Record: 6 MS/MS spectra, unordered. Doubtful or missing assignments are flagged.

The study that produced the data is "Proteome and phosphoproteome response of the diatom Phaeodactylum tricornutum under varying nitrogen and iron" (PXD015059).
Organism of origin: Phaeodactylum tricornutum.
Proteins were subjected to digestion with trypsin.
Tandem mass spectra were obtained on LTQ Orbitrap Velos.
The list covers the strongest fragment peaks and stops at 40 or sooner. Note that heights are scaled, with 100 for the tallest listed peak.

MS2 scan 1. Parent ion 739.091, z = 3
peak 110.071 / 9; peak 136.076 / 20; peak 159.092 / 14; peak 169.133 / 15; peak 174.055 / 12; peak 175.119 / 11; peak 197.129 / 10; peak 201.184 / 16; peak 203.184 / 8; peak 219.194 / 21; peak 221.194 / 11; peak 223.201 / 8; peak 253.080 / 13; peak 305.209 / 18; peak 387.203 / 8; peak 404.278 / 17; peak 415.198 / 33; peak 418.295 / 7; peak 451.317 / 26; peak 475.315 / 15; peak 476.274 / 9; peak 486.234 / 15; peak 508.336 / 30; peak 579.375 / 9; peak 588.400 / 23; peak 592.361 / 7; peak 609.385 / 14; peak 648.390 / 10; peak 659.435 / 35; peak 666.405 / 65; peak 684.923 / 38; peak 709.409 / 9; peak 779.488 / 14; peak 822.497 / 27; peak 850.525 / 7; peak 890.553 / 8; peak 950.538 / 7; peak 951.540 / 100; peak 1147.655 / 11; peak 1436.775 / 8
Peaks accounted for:
- 951.540: b6
- 666.405: y4
- 659.435: b4
- 415.198: internal PVW(+31.99)
- 508.336: y2
- 822.497: b5
- 451.317: y1
- 588.400: b3
- 136.076: imm. Y
- 305.209: whole tag
- 404.278: b1
- 169.133: internal PV-CO
- 475.315: b2
- 486.234: internal PVW(+31.99)A
- 779.488: y5
- 159.092: imm. W
- 609.385: y3
- 1147.655: b8
- 648.390: y4-H2O
- 197.129: internal PV
- 1436.775: b10
- 850.525: y6
- 592.361: y3-NH3
Top hit: (+304.21)-VAIAYEPVW(+31.99)AIGTGK(+304.21)
Posterior probability: 0.90

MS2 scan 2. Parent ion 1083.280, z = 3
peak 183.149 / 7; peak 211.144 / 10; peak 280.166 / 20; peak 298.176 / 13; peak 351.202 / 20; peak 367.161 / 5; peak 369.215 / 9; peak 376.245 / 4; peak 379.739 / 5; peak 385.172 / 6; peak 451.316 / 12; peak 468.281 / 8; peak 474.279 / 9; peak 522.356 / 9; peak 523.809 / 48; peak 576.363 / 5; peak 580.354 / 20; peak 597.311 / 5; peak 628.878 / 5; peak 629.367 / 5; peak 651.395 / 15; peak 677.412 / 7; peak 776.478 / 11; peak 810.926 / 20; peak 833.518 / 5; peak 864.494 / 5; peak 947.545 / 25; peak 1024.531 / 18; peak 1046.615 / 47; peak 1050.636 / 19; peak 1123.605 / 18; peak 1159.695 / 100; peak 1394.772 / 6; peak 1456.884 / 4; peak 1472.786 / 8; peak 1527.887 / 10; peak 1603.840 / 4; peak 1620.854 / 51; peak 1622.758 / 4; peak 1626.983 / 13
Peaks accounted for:
- 1159.695: b9
- 1620.854: y12
- 1046.615: b8
- 947.545: b7
- 810.926: y12(2+)
- 280.166: internal PLS-H2O
- 1123.605: y7
- 1024.531: y6
- 651.395: y3
- 1626.983: b14
- 298.176: internal PLS
- 451.316: y1
- 776.478: b5
- 211.144: internal LP
- 1527.887: b13
- 369.215: internal PLSA
- 522.356: y2
- 468.281: internal PLSAV
- 183.149: internal LP-CO
- 677.412: b4
- 385.172: internal PEGT
- 1394.772: y10
- 833.518: b6
- 576.363: b3
- 864.494: y5
- 1456.884: b12
- 1603.840: y12-NH3
- 376.245: b1
Top hit: (+304.21)-ASLTVGNVLPLSAVPEGTIVC(+57.02)NVEAK(+304.21) selected as M+1
Posterior probability: 0.99

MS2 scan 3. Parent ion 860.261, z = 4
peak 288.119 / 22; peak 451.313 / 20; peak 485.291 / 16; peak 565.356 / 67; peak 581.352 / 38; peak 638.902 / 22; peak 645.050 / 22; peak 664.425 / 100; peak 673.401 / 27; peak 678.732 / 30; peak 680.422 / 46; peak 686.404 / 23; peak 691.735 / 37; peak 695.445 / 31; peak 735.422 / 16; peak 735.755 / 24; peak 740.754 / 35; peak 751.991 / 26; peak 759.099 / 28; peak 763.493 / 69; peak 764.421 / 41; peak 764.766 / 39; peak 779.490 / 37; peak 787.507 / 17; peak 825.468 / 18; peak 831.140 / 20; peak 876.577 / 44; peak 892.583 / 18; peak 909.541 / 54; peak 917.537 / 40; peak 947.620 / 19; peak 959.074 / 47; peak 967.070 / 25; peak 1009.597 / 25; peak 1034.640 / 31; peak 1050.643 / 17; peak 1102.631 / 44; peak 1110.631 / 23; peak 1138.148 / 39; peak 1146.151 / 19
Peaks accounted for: no assignments
Top hit: no confident match

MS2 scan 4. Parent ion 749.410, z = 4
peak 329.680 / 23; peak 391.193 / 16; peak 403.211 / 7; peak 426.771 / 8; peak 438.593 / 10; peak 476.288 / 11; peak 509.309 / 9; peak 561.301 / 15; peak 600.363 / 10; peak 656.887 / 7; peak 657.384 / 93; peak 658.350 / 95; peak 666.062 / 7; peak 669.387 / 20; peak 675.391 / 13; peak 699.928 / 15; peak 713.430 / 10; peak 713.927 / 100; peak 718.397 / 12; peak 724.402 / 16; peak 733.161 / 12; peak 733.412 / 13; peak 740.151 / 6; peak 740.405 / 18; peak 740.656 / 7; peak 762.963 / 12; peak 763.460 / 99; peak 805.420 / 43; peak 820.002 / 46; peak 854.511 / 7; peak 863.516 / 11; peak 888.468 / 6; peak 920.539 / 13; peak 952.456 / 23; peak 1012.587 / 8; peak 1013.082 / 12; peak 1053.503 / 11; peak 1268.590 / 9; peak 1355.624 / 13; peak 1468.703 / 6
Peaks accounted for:
- 713.927: b7(2+)
- 763.460: b8(2+)
- 658.350: y6
- 657.384: b6(2+)
- 820.002: b9(2+)
- 805.420: y7
- 952.456: y8
- 329.680: y6(2+)
- 391.193: y3
- 561.301: y5
- 920.539: b12(2+)
- 1355.624: y13
- 733.412: p-CH4SO(4+) iso1
- 1013.082: b14-NH3(2+)
- 733.161: p-CH4SO(4+)
- 863.516: b10(2+)
- 1053.503: y9
- 600.363: b5(2+)
- 1268.590: y12
- 426.771: b2(2+)
- 1012.587: b14-H2O(2+)
- 403.211: y7(2+)
- 854.511: b10-H2O(2+)
- 1468.703: y14
Top hit: (+304.21)-K(+304.21)DLYANIVLSGGTTM(+15.99)FPGISER selected as M+1
Posterior probability: 0.99

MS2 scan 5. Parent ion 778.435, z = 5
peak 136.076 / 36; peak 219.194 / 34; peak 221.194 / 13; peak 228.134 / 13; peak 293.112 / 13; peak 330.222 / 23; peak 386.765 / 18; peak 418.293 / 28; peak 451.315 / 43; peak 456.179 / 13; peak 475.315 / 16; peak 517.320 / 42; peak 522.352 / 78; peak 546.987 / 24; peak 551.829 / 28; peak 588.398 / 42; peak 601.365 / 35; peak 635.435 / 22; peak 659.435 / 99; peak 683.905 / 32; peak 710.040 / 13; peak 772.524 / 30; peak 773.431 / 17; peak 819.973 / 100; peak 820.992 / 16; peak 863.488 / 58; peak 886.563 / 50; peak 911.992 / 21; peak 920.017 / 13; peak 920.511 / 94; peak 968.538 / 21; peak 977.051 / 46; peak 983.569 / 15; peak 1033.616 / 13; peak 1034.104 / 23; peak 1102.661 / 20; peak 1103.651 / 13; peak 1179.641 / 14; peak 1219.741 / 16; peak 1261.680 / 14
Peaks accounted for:
- 819.973: y9(2+)
- 659.435: b4
- 920.511: y11(2+)
- 522.352: y2
- 863.488: y10(2+)
- 886.563: b6
- 977.051: y12(2+)
- 451.315: y1
- 588.398: b3
- 136.076: imm. Y
- 772.524: b5
- 418.293: b1
- 546.987: y9(3+)
- 635.435: y3
- 968.538: y12-NH3(2+)
- 911.992: y11-NH3(2+)
- 1102.661: b8-H2O
- 475.315: b2
- 1219.741: b9
- 1179.641: y15(2+)
- 228.134: internal LN
- 1033.616: b7
- 293.112: internal YE
Top hit: (+304.21)-LGLALNFSVFYYEILNSPDK(+304.21)AC(+57.02)QIAK(+304.21) selected as M+1
Posterior probability: 0.99

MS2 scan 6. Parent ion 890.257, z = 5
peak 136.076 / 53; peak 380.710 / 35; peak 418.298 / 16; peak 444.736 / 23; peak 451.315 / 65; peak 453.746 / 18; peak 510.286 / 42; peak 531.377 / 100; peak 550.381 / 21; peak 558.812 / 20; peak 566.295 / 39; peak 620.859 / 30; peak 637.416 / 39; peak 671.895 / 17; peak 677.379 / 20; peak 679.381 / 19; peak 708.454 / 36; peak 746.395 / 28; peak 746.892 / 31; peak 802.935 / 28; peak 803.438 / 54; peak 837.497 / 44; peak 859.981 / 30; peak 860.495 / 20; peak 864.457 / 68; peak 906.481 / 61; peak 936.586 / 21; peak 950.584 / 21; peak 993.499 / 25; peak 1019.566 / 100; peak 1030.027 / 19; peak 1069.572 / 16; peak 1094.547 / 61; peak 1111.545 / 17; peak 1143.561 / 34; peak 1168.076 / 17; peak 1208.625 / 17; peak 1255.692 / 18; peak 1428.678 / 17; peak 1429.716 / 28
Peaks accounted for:
- 1019.566: b7
- 864.457: y7
- 1094.547: y9
- 906.481: b6
- 136.076: imm. Y
- 566.295: y4
- 993.499: y8
- 677.379: b4
- 679.381: y5
Top hit: (+304.21)-N(+0.98)GSITQLPILTM(+15.99)PNDDITHPIPDLTGYITEGQIYLDR selected as M+1
Posterior probability: 0.85